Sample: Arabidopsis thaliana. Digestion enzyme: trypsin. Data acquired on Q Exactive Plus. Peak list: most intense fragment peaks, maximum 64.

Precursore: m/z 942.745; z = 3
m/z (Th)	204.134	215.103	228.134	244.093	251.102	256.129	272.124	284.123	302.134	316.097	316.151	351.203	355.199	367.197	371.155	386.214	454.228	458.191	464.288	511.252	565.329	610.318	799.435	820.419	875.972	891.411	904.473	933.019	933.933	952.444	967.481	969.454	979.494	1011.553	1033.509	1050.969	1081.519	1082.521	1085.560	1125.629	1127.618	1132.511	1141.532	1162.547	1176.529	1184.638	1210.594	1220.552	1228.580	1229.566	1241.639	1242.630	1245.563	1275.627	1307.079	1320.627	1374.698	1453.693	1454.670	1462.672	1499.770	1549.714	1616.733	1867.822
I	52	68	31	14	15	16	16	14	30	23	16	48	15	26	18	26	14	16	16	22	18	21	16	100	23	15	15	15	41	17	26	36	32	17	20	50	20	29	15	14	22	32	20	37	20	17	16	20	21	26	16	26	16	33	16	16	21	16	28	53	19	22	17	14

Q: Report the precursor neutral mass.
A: Evaluating 3 × (m/z − 1.00728) gives 2825.213 Da.

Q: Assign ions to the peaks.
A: 204.134 -> y2 +GK, 351.203 -> y3 +F, 464.288 -> y4 +L, 565.329 -> y5 +T, 1141.532 -> y10, 1228.580 -> y11 +S, 1462.672 -> y13 +PH, 1549.714 -> y14 +S, 933.933 -> y17(2+) +STE, 969.454 -> y18(2+) +A, 1050.969 -> y19(2+) +Y, 1132.511 -> y20(2+) +Y, 215.103 -> b2 +VD, 302.134 -> b3 +S, 284.123 -> b3-H2O, 371.155 -> b4-H2O, 458.191 -> b5-H2O

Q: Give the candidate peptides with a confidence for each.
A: VDSSSSYYASTESPHSADMQMTLFGK - 99%

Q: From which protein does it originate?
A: Phospholipase D beta 1 (PLDBETA1, P93733), residues 238 to 263 (not unique: other genes encoding it, 3).